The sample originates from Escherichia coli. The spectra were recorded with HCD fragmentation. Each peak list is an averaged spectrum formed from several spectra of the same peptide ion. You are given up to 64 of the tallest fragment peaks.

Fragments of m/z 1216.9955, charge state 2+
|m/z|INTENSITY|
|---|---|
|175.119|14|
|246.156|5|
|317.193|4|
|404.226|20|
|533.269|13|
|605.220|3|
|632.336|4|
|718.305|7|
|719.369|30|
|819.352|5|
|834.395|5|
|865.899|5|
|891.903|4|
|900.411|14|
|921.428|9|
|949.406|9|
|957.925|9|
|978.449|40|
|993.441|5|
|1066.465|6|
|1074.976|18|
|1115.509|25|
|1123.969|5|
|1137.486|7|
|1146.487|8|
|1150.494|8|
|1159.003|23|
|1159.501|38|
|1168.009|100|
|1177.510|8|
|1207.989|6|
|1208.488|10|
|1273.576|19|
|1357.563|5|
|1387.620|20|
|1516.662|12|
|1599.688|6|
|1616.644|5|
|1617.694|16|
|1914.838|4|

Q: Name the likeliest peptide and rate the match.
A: ADYADS(+79.97)LTENGTHGSDSVESAAR, confident, 98%

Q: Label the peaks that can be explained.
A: {"175.12": "y1", "246.16": "y2", "317.19": "y3", "404.23": "y4", "533.27": "y5", "632.34": "y6", "719.37": "y7", "834.40": "y8", "921.43": "y9", "978.45": "y10", "1115.51": "y11", "1273.58": "y13", "1387.62": "y14", "1516.66": "y15", "865.90": "y17++", "949.41": "y18++", "1123.97": "y21++", "1599.69": "y16-H2O", "900.41": "y18-H3PO4++", "1914.84": "y19-H3PO4", "957.93": "y19-H3PO4++", "993.44": "y20-H3PO4++", "1074.98": "y21-H3PO4++", "605.22": "b6-H3PO4", "718.31": "b7-H3PO4", "819.35": "b8-H3PO4", "1357.56": "b13-H3PO4", "1616.64": "b16-H3PO4", "1168.01": "p-H3PO4++", "1207.99": "p-H2O++", "1208.49": "p-NH3++"}

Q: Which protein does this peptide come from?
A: Nucleoside diphosphate kinase (ndk, P0A763), residues 105 to 127.